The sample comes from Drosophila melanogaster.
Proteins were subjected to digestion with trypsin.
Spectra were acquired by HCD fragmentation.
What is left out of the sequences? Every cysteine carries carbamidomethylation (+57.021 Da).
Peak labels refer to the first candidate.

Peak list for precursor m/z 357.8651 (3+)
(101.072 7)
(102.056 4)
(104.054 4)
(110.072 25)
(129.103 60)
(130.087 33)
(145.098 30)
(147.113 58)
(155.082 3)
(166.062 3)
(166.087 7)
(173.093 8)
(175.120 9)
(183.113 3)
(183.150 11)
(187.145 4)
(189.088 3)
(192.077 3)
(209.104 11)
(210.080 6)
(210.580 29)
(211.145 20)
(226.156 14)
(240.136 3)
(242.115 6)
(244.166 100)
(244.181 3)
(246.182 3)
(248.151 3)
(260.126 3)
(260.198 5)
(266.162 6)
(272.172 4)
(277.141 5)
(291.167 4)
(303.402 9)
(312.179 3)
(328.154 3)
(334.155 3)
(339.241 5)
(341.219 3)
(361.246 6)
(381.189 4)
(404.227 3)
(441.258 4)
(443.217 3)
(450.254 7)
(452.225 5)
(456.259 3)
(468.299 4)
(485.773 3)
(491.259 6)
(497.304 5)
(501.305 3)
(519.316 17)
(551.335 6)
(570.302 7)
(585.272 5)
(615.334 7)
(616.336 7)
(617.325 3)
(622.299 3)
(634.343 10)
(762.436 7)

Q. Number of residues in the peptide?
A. 10 residues.

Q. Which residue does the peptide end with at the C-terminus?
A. The residue is lysine (K).

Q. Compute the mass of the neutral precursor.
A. Neutral mass = 3 × (m/z − 1.00728) = 1070.573 Da.

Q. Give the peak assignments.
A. y1 +K = 147.11 | y2 +L = 260.20 | y3 +T = 361.25 | y5 +GT = 519.32 | y6 +N(deam) = 634.34 | y7 +K = 762.44 | y8++ +H = 450.25 | y9++ +A = 485.77 | b2 +TA = 173.09 | b5++ +HKN(deam) = 277.14 | y1-H2O = 129.10 | y1-NH3 = 130.09 | y5-H2O = 501.31 | y6-H2O = 616.34 | b2-H2O = 155.08 | a2 = 145.10 | internal GTT-H2O = 242.12 | internal GTT = 260.13 | internal HKN(deam) = 381.19 | internal AHKN(deam) = 452.23 | imm(H) = 110.07

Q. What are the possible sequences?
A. TAHKN(deam)GTTLK - near certain

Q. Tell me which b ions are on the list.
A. b2 and b5.

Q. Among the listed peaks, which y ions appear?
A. y1, y2, y3, y5, y6, y7, y8 and y9.